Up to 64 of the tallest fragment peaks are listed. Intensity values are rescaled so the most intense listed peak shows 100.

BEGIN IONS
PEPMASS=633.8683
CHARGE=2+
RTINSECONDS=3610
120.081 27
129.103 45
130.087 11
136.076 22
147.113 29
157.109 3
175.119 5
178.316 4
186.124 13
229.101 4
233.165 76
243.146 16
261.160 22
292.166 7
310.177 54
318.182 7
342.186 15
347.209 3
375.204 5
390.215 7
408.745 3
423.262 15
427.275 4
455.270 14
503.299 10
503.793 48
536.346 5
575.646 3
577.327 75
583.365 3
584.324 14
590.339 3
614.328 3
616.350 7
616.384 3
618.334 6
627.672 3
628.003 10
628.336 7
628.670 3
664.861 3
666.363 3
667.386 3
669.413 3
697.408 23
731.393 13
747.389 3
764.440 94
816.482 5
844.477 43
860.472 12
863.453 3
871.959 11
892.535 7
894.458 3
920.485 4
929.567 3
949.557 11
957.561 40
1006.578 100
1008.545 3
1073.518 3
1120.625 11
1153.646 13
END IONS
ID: LFGGKPMIIYK - 0.99
Mods: none | Calculated monoisotopic mass: 1265.7206 Da | Precursor mass error: +1.1 ppm | Explained intensity: 85% | Bond coverage: 10 of 10 | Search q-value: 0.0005 | Termini: one end was not made by the enzyme | Order taken from the database: none
Peak assignments: 120.081 (imm. F), 129.103 (y1-H2O), 130.087 (y1-NH3), 136.076 (imm. Y), 147.113 (y1), 186.124 (internal GK), 229.101 (internal PM), 233.165 (a2), 243.146 (internal GGK), 261.160 (b2), 292.166 (b6-NH3++), 310.177 (y2), 318.182 (b3), 342.186 (internal PMI), 347.209 (a4), 375.204 (b4), 390.215 (internal FGGK), 423.262 (y3), 455.270 (internal PMII), 503.299 (b5), 503.793 (y9++), 536.346 (y4), 577.327 (y10++), 618.334 (internal PMIIY), 667.386 (y5), 731.393 (b7), 764.440 (y6), 816.482 (a8), 844.477 (b8), 892.535 (y7), 929.567 (a9), 949.557 (y8), 957.561 (b9), 1006.578 (y9), 1120.625 (b10), 1153.646 (y10)

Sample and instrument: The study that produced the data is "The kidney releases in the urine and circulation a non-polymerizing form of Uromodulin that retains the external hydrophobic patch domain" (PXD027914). The sample was sourced from Homo sapiens. Proteolytic enzyme: trypsin. Fragmentation method: HCD.